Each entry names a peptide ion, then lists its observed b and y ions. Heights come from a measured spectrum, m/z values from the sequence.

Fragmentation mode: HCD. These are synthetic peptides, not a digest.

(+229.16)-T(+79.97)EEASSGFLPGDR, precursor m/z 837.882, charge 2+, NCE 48
"175.119","10000" y1
"290.146","500" y2
"347.167","500" y3
"411.184","500" b1
"444.220","5098" y4
"557.304","700" y5
"669.269","400" b3
"704.373","500" y6
"740.307","200" b4
"761.394","500" y7
"848.426","400" y8
"935.458","500" y9
"1006.495","500" y10
"1264.580","300" y12

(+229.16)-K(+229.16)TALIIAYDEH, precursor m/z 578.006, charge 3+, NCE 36
"156.077","10000" y1
"285.119","1500" y2
"294.218","300" b1++
"344.742","600" b2++
"380.260","2500" b3++
"400.146","600" y3
"436.802","6401" b4++
"493.344","9102" b5++
"549.886","5601" b6++
"563.210","400" y4
"585.405","3899" b7++
"587.428","200" b1
"634.247","400" y5
"666.936","200" b8++
"688.476","100" b2
"724.450","2200" b9++
"747.331","100" y6
"759.513","300" b3
"788.971","400" b10++
"872.597","700" b4
"985.681","600" b5
"1098.765","200" b6
"1169.802","100" b7

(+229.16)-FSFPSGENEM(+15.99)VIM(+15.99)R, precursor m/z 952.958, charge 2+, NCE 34
"175.119","3428" y1
"377.239","6572" b1
"464.271","8569" b2
"534.307","286" y4
"611.339","10000" b3
"681.342","286" y5
"708.392","286" b4
"795.424","1143" b5
"852.445","857" b6
"981.488","2285" b7
"1095.531","857" b8
"1224.573","857" b9
"1371.609","286" b10

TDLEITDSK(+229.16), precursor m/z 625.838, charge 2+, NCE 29
"217.082","1000" b2
"330.166","2100" b3
"376.276","1500" y1
"459.209","4399" b4
"461.258","200" y6++
"463.308","2800" y2
"517.800","300" y7++
"572.293","1200" b5
"578.335","3101" y3
"673.340","300" b6
"679.382","10000" y4
"792.466","4299" y5
"921.509","1700" y6

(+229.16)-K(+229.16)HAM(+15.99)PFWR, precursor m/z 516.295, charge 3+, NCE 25
"175.119","10000" y1
"294.218","7402" b1++
"362.747","7700" b2++
"398.266","9502" b3++
"471.783","8198" b4++
"480.729","2900" y7++
"587.428","2300" b1
"593.844","8398" b6++
"605.319","6001" y4
"686.884","7900" b7++
"752.355","2900" y5
"823.392","2800" y6
"960.451","2500" y7

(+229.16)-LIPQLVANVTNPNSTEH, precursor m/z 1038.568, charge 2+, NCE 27
"156.077","3501" y1
"285.119","1000" y2
"343.254","2400" b1
"386.167","800" y3
"456.338","10000" b2
"473.199","1000" y4
"587.242","200" y5
"681.450","400" b4
"684.295","5498" y6
"794.534","1000" b5
"798.338","1300" y7
"810.902","500" y15++
"867.444","300" y16++
"893.602","1801" b6
"899.385","1200" y8
"964.639","1100" b7
"998.454","500" y9
"1078.682","800" b8
"1112.497","500" y10
"1177.751","1300" b9
"1183.534","900" y11
"1278.798","1100" b10
"1282.602","400" y12
"1392.841","2500" b11
"1395.686","100" y13
"1620.798","1801" y15
"1690.969","100" b14
"1733.882","100" y16
"1792.017","100" b15
"1921.059","300" b16

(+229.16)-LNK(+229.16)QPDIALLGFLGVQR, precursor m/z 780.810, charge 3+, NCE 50
"175.119","3601" y1
"303.178","800" y2
"343.254","3000" b1
"402.246","300" y3
"407.781","1300" b3++
"457.297","2700" b2
"459.267","1100" y4
"471.810","2100" b4++
"520.337","200" b5++
"572.352","700" y5
"577.850","10000" b6++
"634.392","1600" b7++
"669.911","1801" b8++
"719.420","300" y6
"726.453","300" b9++
"776.441","900" y7
"814.555","300" b3
"889.525","400" y8
"942.614","300" b4
"999.589","400" y16++
"1002.609","300" y9
"1073.647","300" y10
"1154.693","200" b6
"1186.731","500" y11
"1398.810","200" y13

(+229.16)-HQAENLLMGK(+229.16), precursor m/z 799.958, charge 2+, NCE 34
"367.229","10000" b1
"376.276","5898" y1
"433.297","7402" y2
"495.288","5498" b2
"564.338","6099" y3
"566.325","3101" b3
"677.422","4299" y4
"695.367","3000" b4
"790.506","1300" y5
"809.410","4099" b5
"904.549","3701" y6
"922.494","4299" b6
"1033.591","2100" y7
"1035.578","3799" b7
"1104.628","4199" y8
"1166.619","2000" b8
"1223.640","1200" b9
"1232.687","3899" y9

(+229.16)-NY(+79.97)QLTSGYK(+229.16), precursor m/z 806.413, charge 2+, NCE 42
"344.213","10000" b1
"376.276","8398" y1
"539.339","2900" y2
"587.243","5098" b2
"596.361","5698" y3
"683.393","6699" y4
"715.301","9502" b3
"784.440","5200" y5
"828.385","3701" b4
"897.524","2700" y6
"929.433","600" b5
"1025.583","1000" y7
"1073.487","900" b7
"1236.550","400" b8